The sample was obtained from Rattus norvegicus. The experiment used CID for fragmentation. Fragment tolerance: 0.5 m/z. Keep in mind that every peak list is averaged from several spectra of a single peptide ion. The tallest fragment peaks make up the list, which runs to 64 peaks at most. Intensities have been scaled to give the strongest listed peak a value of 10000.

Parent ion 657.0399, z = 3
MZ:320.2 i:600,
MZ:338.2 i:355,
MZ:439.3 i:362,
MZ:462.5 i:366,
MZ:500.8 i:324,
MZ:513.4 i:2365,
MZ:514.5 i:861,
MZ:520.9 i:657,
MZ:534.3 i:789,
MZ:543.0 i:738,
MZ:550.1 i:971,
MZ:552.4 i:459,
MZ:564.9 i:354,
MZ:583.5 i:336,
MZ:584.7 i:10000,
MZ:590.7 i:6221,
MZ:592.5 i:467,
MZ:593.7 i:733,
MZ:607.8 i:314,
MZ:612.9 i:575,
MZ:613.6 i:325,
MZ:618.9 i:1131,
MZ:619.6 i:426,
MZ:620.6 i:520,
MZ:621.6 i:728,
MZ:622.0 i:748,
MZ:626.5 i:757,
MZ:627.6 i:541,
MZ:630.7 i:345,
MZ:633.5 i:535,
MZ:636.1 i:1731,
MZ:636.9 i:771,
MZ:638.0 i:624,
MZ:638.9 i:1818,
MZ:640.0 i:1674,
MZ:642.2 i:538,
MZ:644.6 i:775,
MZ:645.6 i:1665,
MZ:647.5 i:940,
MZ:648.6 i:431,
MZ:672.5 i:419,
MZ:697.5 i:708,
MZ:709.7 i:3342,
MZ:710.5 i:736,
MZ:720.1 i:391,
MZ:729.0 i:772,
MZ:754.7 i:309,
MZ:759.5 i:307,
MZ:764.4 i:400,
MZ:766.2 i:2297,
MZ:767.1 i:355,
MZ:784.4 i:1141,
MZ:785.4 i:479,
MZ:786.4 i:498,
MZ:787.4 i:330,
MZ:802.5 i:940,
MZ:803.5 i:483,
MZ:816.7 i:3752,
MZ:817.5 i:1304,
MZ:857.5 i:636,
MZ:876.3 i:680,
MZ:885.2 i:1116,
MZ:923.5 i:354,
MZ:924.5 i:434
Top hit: SIHTLFGDKLC(cam)AIPKLR (confidence 0.99)
Mods: carbamidomethylation on C11 | Elemental formula: C89H149N25O23S | Monoisotopic mass: 1968.0979 Da | Explained intensity: 39% | Backbone bonds with an ion: 10 of 16 | Residues the ladder does not order: S1-I2, G7-D8, K9-L10, P14-R17
What each peak is: [(513.4, "y4"), (626.5, "y5"), (697.5, "y6"), (857.5, "y7"), (550.1, "y9++"), (636.1, "y11++"), (709.7, "y12++"), (766.2, "y13++"), (816.7, "y14++"), (885.2, "y15++"), (590.7, "y15+++"), (338.2, "b3"), (439.3, "b4"), (552.4, "b5"), (514.5, "y4 M+1")]